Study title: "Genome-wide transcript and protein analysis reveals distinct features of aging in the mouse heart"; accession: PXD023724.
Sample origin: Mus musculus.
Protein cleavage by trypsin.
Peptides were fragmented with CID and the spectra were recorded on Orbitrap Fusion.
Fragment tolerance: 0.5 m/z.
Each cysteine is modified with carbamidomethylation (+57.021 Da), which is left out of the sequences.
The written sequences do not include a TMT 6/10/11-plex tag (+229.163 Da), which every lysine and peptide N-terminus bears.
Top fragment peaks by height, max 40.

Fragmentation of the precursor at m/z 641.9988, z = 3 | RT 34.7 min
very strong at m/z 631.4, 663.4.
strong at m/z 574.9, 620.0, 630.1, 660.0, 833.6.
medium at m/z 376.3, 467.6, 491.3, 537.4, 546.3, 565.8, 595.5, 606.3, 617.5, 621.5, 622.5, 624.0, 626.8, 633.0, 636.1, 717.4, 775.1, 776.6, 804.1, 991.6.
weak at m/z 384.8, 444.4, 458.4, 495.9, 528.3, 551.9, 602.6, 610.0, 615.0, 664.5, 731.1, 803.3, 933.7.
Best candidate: SHSGSTFGTGLGDDK (prob. 0.99)
PTMs: only the fixed ones
Theoretical neutral mass: 1922.9740 Da
Explained intensity: 64%
Backbone bonds with an ion: 8 of 14
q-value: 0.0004
Protein: Nebulette (Nebl, B7ZCI2)
Residues: 883-897
Taxon: Mus musculus
Measured neutral mass: 1922.975 Da
Residues the ladder does not order: S1-F7
Assignments: [(376.3, "y1"), (458.4, "b7-H2O++"), (467.6, "b7++ or y7++"), (491.3, "y2"), (495.9, "b8++"), (546.3, "b9++"), (565.8, "b10-H2O++"), (574.9, "b10++"), (606.3, "y3"), (622.5, "b11-H2O++"), (631.4, "b11++"), (636.1, "prec-H2O+++"), (660.0, "b12++"), (663.4, "y4"), (664.5, "y4 M+1"), (717.4, "b13++"), (775.1, "b14++"), (776.6, "y5"), (833.6, "y6"), (991.6, "y8")]